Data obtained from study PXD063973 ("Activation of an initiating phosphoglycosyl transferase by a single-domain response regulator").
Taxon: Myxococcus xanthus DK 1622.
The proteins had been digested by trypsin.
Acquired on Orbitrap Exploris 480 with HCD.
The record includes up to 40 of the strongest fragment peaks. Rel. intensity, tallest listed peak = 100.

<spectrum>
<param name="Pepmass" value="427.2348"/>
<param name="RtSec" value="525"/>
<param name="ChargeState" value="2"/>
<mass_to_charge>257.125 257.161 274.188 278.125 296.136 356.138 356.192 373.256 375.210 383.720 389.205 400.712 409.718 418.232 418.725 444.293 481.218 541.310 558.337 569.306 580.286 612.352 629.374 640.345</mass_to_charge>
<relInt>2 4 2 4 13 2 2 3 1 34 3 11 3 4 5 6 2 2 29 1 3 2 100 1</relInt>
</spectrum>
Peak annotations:
* 274.19 = y2
* 373.26 = y3
* 444.29 = y4
* 558.34 = y5
* 629.37 = y6
* 383.72 = y7++
* 296.14 = b3
* 481.22 = b5
* 580.29 = b6
* 257.16 = y2-NH3
* 541.31 = y5-NH3
* 612.35 = y6-NH3
* 375.21 = y7-NH3++
* 278.13 = b3-H2O
* 418.23 = precursor-H2O++
* 418.73 = precursor-NH3++
* 257.13 = int ANA
* 356.19 = int ANAV
Putative peptide: SHANAVVR
Assignment confidence: 99%
Elemental formula: C35H60N14O11
Calculated mass: 852.4566 Da
Source protein: ABC transporter, ATP-binding protein (MXAN_2430, Q1D9M3)
Species: Myxococcus xanthus
Observed mass: 852.455 Da
Peptide ends: one end was not made by the enzyme
Stretches of unproven order: V7-R8